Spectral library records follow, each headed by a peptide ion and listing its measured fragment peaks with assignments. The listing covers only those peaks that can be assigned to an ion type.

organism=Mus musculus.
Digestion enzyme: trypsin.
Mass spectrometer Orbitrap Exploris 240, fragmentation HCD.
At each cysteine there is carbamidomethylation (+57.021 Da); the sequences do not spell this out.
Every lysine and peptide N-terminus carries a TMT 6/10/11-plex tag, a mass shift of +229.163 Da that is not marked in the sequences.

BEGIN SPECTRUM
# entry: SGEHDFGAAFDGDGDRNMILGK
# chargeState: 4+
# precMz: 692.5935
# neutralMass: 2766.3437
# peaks
(110.0712, 667)[imm(H)] (120.0807, 206)[imm(F)] (230.1698, 287)[tag ion] (253.0931, 46)[internal HD] (320.6661, 365)[b4++]
(369.1745, 68)[b5-H2O++] (374.2236, 36)[b2] (376.2756, 203)[y1] (378.1796, 999)[b5++] (433.2968, 165)[y2]
(442.7087, 30)[b6-H2O++] (451.7140, 134)[b6++] (471.2191, 84)[b7-H2O++] (475.2716, 84)[a3] (480.2244, 647)[b7++]
(503.2661, 470)[b3] (515.7430, 219)[b8++] (530.8286, 133)[y7++] (546.3811, 196)[y3] (551.2612, 52)[b9++]
(612.3307, 36)[a4] (616.8524, 394)[y9++] (640.3257, 68)[b4] (659.4653, 58)[y4] (702.8762, 371)[y11++]
(755.3519, 113)[b5] (760.3900, 158)[y12++] (833.9241, 217)[y13++] (869.4429, 203)[y14++] (904.5481, 48)[y6]
(904.9607, 78)[y15++] (933.4725, 180)[y16++] (1007.0076, 68)[y17++] (1007.5065, 105)[y17++ 13C]
END SPECTRUM
Assignment confidence: secure, 99%

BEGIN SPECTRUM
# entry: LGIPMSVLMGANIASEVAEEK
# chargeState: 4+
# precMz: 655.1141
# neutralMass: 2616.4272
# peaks
(173.0921, 45)[internal AE-CO] (186.0872, 55)[internal AN] (200.1392, 68)[internal NI-CO] (201.0870, 62)[internal AE] (217.0821, 42)[internal SE]
(228.1342, 53)[internal NI] (230.1699, 187)[tag ion] (243.1085, 114)[internal GAN] (244.1574, 38)[y2-H2O++] (298.1219, 264)[internal PMS-H2O]
(299.1709, 64)[internal ANI] (302.1536, 34)[internal LMG] (316.1322, 47)[internal PMS] (356.1931, 54)[internal GANI] (374.1494, 59)[internal MGAN]
(376.2756, 580)[y1] (400.2757, 136)[b2] (485.3645, 104)[a3] (487.3070, 73)[y2-H2O] (505.3183, 540)[y2]
(513.3596, 999)[b3] (616.3508, 68)[y3-H2O] (634.3610, 484)[y3] (687.3851, 62)[y4-H2O] (705.3975, 761)[y4]
(741.4528, 191)[b5] (800.4917, 45)[a6] (804.4670, 198)[y5] (810.4740, 541)[b6-H2O] (828.4846, 395)[b6]
(899.5582, 69)[a7] (909.5401, 69)[b7-H2O] (927.5535, 498)[b7] (933.5114, 77)[y6] (1020.5405, 213)[y7]
(1040.6357, 186)[b8] (1091.5781, 186)[y8] (1171.6796, 48)[b9]
END SPECTRUM
Assignment confidence: secure, 99%

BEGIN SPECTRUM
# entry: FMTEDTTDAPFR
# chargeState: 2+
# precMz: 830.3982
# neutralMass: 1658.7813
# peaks
(112.0868, 34)[imm(R-NH3)] (120.0807, 82)[imm(F)] (158.0921, 42)[y1-NH3] (169.0969, 33)[internal AP] (175.1188, 255)[y1]
(217.1333, 75)[internal PF-CO] (230.1698, 621)[tag ion] (245.1283, 66)[internal PF] (305.1604, 61)[y2-NH3] (349.2433, 126)[a1]
(377.2382, 241)[b1] (402.2132, 227)[y3-NH3] (419.2400, 116)[y3] (473.2500, 86)[y4-NH3] (480.2838, 43)[a2]
(490.2768, 999)[y4] (508.2790, 135)[b2] (609.3265, 79)[b3] (706.3491, 29)[y6] (738.3697, 92)[b4]
(807.3987, 264)[y7] (853.3956, 274)[b5] (922.4253, 66)[y8] (954.4435, 58)[b6] (1051.4678, 34)[y9]
(1055.4944, 31)[b7] (1152.5137, 122)[y10] (1170.5189, 396)[b8] (1241.5554, 96)[b9] (1283.5560, 125)[y11]
END SPECTRUM
Assignment confidence: secure, 99%